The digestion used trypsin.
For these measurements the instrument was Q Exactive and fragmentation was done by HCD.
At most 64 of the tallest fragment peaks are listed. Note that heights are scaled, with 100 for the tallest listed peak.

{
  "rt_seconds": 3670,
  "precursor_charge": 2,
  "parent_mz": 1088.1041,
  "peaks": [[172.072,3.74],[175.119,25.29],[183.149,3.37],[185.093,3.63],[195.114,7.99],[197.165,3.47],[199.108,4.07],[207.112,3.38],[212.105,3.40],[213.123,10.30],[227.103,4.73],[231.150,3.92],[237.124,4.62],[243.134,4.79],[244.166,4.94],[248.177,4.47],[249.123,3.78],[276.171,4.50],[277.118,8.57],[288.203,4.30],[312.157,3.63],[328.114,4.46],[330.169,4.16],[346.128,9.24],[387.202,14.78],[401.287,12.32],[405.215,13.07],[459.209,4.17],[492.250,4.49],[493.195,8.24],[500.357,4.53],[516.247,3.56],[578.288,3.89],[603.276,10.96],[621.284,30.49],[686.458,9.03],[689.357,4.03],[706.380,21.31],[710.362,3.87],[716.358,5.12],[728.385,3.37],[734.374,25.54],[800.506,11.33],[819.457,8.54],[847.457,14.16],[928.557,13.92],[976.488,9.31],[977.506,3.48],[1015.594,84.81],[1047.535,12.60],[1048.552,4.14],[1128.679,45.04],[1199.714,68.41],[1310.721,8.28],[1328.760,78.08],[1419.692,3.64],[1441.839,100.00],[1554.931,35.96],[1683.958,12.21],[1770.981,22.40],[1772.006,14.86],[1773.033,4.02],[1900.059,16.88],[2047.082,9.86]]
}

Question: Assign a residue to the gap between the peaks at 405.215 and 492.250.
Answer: Subtraction gives 87.035, which matches the residue mass of serine (S) (87.032).

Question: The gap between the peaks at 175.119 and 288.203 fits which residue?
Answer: The match is leucine or isoleucine (L/I): gap 113.084, residue mass 113.084.

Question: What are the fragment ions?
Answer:
| m/z | ion |
|---|---|
| 175.119 | y1 |
| 243.134 | EI internal |
| 248.177 | a2 |
| 249.123 | FE-28 internal |
| 276.171 | b2 |
| 277.118 | FE internal |
| 288.203 | y2 |
| 312.157 | SEI-18 internal |
| 328.114 | ESE-18 internal |
| 330.169 | SEI internal |
| 346.128 | ESE internal |
| 387.202 | b3-18 |
| 401.287 | y3 |
| 405.215 | b3 |
| 459.209 | ESEI internal |
| 492.250 | b4 |
| 493.195 | FESE internal |
| 500.357 | y4 |
| 603.276 | b5-18 |
| 621.284 | b5 |
| 686.458 | y6 |
| 706.380 | a6 |
| 716.358 | b6-18 |
| 734.374 | b6 |
| 800.506 | y7 |
| 819.457 | a7 |
| 847.457 | b7 |
| 928.557 | y8 |
| 976.488 | b8 |
| 1015.594 | y9 |
| 1047.535 | b9 |
| 1128.679 | y10 |
| 1199.714 | y11 |
| 1328.760 | y12 |
| 1441.839 | y13 |
| 1554.931 | y14 |
| 1683.958 | y15 |
| 1770.981 | y16 |
| 1900.059 | y17 |

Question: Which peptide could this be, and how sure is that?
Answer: KFESEILEAISQNSVVIIR (prob. 98%)

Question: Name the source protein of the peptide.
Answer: ATP-dependent RNA helicase A (DHX9, Q08211), residues 392 to 410.

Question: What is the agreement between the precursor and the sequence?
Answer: Using the theoretical m/z of 1088.1046, one obtains an error of -0.5 ppm.

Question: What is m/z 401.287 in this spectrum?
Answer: Peak m/z 401.287 -> y3: the last 3 residues (IIR), charge 1+.